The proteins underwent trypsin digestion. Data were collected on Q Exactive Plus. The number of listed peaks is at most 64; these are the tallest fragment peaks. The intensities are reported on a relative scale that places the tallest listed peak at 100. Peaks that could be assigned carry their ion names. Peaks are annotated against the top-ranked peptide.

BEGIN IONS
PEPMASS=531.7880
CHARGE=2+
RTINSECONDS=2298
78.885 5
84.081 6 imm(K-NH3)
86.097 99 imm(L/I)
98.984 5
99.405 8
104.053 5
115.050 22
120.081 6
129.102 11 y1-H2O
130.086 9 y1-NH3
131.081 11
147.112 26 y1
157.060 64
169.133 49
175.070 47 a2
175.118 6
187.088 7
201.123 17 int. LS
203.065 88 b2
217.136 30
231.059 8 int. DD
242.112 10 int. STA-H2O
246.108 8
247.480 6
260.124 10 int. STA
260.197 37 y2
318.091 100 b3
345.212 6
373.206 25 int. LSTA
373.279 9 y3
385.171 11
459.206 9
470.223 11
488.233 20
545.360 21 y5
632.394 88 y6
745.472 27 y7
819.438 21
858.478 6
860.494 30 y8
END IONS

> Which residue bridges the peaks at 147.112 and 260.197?
The step is 113.085; leucine or isoleucine (L/I) has residue mass 113.084 and matches it.

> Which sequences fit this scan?
SDDLSTAILK (prob. 99%)

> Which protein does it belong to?
Transitional endoplasmic reticulum ATPase (vcp, P23787), residues 9 to 18; it is shared, with other genes numbering 2.